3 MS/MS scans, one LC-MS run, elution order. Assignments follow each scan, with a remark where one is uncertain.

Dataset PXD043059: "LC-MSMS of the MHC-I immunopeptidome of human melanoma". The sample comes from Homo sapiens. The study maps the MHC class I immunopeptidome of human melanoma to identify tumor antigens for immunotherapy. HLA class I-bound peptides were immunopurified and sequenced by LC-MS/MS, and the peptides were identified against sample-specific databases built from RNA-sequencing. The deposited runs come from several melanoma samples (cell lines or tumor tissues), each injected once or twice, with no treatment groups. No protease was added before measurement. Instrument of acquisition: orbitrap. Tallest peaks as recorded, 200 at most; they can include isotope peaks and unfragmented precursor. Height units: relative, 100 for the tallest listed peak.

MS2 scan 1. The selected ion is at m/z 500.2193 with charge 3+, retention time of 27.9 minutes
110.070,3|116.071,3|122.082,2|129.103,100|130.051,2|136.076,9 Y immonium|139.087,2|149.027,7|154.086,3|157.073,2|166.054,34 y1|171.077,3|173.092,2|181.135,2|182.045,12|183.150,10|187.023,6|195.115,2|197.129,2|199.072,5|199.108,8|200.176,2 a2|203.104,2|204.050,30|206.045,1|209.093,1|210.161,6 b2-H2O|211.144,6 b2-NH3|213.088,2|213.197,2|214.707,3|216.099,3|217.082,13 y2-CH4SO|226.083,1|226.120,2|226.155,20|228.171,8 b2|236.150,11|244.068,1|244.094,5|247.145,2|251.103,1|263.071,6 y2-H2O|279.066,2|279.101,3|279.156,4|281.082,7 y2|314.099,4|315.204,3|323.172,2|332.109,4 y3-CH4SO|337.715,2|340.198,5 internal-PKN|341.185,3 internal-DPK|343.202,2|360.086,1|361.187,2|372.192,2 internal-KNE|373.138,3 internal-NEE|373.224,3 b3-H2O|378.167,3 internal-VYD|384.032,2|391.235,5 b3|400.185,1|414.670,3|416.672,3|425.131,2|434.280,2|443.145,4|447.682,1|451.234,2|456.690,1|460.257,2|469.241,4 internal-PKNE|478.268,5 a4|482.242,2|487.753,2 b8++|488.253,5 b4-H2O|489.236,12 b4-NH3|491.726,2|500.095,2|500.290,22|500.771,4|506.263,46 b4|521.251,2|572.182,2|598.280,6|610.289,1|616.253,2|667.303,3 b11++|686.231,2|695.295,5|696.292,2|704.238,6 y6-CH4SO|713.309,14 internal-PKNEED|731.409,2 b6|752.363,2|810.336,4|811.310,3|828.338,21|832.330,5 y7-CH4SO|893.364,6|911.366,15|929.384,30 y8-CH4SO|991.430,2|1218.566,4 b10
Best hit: KVYDPKNEEDDM(+15.99)
Match confidence: almost certain
Could also be: none close

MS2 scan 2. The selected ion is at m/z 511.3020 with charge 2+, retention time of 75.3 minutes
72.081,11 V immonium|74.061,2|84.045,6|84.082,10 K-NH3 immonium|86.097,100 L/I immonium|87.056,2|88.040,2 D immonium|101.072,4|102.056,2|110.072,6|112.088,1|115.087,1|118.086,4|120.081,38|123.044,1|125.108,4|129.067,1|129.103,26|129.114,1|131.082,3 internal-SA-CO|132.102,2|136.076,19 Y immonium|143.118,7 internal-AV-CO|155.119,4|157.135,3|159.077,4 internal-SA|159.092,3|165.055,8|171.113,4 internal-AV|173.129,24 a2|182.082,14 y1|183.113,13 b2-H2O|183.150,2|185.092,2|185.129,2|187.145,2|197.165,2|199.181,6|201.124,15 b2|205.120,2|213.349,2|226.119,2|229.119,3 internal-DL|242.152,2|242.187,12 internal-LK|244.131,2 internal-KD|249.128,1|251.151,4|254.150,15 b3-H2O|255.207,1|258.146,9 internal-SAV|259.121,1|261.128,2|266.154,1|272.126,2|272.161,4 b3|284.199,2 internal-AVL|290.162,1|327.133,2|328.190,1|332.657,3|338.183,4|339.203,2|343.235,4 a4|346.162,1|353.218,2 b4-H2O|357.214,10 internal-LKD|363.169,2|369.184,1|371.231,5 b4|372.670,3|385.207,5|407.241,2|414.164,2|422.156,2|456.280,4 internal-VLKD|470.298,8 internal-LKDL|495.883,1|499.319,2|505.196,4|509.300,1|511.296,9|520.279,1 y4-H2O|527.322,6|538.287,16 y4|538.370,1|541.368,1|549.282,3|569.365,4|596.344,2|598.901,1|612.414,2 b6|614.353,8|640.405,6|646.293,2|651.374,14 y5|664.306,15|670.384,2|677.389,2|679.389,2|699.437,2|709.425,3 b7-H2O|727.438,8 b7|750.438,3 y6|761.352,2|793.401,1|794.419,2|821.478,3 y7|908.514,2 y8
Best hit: LSAVLKDLY
Match confidence: almost certain
Could also be: none close

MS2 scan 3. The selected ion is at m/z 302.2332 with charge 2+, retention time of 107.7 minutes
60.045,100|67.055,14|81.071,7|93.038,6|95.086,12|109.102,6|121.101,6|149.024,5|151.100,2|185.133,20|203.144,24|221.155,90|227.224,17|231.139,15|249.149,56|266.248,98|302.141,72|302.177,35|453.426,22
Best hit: not identified